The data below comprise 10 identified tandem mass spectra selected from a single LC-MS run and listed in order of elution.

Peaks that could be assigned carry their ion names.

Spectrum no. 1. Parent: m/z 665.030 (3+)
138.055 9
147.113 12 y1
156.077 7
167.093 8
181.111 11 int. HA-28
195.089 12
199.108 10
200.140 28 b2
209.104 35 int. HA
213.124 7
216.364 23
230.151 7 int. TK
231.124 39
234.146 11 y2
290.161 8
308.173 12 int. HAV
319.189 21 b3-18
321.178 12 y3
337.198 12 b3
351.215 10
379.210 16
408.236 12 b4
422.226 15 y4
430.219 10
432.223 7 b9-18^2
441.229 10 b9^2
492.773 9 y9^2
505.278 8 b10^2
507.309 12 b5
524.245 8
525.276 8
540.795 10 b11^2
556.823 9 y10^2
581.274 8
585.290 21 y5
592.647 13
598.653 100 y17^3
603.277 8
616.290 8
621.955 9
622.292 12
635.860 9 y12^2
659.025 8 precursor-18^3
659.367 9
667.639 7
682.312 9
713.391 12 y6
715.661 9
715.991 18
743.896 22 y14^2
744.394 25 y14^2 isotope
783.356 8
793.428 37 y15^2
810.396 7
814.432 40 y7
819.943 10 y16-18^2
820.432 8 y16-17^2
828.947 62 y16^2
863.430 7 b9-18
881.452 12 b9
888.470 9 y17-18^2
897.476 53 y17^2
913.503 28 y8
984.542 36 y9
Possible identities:
1. AKHAVSEGTKAVTKYTSSK, 99%

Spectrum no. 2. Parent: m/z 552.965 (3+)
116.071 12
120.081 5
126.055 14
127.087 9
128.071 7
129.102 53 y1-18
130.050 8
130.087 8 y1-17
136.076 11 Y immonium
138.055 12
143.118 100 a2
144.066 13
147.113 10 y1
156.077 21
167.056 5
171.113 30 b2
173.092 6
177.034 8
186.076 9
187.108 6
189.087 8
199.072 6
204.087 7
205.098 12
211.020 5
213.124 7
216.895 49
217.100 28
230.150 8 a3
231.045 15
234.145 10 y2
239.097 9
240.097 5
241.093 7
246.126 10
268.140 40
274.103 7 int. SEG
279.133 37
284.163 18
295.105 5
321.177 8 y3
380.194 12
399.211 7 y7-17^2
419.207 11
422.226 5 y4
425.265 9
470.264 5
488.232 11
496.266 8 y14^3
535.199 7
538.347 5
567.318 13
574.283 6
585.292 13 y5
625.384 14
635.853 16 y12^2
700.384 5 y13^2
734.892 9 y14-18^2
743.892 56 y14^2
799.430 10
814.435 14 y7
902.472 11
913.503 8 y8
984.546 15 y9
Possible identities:
1. AVSEGTKAVTKYTSSK, 99%

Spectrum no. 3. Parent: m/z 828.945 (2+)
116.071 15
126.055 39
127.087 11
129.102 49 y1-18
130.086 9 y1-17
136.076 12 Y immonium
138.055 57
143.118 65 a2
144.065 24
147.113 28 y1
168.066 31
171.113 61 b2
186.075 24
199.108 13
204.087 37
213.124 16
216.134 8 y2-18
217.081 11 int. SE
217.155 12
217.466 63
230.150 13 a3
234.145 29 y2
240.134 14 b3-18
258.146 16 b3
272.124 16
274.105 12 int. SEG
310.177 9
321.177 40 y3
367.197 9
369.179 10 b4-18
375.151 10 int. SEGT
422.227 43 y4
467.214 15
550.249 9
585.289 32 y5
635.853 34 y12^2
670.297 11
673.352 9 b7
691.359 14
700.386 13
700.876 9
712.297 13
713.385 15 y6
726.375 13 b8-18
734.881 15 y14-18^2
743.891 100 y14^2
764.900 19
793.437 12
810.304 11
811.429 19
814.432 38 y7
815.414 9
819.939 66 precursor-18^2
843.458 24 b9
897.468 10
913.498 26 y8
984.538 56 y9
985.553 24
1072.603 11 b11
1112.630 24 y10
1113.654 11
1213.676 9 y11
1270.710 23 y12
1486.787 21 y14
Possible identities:
1. AVSEGTKAVTKYTSSK, 99%

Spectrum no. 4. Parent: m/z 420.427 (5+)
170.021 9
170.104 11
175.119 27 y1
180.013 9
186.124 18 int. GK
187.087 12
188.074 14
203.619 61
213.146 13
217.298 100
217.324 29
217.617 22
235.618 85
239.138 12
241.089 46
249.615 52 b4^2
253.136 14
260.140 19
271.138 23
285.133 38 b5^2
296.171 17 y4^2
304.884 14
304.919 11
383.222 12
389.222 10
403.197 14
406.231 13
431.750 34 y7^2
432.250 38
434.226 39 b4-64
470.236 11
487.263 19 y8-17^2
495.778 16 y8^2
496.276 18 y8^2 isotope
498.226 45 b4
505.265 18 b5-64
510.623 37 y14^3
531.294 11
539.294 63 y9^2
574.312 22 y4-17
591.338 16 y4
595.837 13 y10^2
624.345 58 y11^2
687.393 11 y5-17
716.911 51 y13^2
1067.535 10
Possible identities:
1. GRM[Oxidation]HAPGKGISQSALPYRR, 98%

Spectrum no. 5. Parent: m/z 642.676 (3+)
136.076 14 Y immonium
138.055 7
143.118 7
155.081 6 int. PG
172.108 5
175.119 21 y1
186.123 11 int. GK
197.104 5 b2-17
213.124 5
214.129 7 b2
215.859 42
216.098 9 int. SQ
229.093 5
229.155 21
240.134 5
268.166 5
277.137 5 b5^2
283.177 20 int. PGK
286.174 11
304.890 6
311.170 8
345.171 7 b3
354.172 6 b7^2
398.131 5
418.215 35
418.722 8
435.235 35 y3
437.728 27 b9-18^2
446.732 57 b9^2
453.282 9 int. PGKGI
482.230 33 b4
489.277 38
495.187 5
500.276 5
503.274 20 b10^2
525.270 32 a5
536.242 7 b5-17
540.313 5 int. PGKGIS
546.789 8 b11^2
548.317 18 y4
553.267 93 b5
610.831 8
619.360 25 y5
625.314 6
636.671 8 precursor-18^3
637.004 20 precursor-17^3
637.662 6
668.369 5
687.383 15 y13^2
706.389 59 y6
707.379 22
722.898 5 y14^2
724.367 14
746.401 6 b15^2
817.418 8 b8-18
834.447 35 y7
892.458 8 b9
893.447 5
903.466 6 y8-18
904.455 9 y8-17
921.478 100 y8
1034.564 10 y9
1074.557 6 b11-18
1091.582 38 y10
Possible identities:
1. GRMHAPGKGISQSALPYR, 99%

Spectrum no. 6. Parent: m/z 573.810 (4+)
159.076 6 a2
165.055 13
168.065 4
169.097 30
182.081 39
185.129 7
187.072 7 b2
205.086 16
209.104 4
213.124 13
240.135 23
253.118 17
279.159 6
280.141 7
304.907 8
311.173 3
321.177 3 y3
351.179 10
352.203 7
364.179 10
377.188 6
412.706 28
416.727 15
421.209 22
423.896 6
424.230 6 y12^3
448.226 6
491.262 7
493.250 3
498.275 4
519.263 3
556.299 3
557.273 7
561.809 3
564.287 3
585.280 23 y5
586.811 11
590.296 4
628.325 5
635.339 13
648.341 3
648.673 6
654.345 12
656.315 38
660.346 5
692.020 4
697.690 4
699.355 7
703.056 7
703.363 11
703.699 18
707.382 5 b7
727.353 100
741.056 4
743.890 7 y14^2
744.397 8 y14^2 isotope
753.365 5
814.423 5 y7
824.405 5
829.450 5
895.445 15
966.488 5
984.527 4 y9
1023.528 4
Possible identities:
1. GELAKHAVSEGTKAVTKYTSSK, 90%

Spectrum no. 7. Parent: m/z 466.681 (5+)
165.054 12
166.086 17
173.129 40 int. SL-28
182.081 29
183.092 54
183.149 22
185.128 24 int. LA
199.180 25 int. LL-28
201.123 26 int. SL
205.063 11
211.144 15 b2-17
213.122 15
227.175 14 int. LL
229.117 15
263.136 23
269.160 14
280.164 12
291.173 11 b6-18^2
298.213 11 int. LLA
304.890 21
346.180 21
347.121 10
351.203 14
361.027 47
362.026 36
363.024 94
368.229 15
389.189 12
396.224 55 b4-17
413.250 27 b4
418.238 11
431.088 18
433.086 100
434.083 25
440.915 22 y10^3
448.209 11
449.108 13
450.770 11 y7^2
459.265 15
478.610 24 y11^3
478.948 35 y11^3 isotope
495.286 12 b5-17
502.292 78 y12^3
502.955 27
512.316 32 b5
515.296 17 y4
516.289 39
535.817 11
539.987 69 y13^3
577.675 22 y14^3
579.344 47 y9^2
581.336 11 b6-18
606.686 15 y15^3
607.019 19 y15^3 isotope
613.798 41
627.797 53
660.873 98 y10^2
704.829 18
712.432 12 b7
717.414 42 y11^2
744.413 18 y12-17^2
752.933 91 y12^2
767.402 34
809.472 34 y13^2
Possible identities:
1. KVANVSLLALYKEKKERPRS, 99%

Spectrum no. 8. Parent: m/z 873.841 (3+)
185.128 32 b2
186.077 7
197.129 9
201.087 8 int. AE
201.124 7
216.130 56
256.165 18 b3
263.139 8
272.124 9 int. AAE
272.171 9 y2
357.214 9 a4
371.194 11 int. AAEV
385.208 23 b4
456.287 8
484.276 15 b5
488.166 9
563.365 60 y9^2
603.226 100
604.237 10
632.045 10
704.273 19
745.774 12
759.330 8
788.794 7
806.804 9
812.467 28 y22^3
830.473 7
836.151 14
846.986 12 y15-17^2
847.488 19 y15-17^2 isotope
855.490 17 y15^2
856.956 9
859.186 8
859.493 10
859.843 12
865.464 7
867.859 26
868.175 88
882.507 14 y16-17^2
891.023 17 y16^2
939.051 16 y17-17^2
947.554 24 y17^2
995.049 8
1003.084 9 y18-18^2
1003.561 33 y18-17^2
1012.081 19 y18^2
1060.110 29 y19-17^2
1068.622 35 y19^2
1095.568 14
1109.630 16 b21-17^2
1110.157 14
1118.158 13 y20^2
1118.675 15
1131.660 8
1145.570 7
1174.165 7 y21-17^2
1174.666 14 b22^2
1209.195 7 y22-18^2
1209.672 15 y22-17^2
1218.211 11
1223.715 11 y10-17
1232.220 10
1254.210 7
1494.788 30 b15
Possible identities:
1. LAAEVLELAGNAARDNKKTRIIPR, 90%

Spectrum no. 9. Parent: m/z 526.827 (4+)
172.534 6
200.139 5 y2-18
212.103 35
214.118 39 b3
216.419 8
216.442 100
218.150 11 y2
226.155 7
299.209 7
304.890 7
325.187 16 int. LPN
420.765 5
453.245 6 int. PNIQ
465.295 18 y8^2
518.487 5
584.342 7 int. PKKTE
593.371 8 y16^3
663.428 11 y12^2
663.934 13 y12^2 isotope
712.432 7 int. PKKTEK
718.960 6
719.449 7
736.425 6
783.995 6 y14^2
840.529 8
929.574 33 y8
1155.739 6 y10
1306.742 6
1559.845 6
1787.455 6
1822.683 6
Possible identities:
1. GGVLPNIQAVLLPKKTEKKA, 90%

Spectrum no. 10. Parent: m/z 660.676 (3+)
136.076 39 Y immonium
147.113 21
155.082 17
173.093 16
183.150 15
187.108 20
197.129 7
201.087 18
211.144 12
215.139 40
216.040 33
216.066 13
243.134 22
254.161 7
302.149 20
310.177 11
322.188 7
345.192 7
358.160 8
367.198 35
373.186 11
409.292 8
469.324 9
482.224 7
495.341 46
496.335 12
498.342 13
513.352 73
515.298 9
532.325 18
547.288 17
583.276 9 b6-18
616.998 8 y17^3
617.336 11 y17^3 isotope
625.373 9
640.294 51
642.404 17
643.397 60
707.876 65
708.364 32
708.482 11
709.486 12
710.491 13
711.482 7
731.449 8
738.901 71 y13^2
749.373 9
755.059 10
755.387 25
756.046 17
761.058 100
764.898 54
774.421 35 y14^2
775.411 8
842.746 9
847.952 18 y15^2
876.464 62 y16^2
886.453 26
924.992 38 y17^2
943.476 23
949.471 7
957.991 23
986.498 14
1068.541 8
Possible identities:
1. MPGFAPLTSRGSQQYRAL, 90%

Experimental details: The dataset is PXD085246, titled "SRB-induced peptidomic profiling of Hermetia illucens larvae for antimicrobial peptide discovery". Origin (species): Hermetia illucens. Sample details: material: whole larvae; time: fifth-instar larvae, 24 h after challenge; treatment: untreated control; extract: 8 M urea lysate, ultrafiltration filtrate (peptides). These peptides were analyzed without prior protease digestion. The spectra come from Q Exactive HF-X, and fragmentation was by HCD.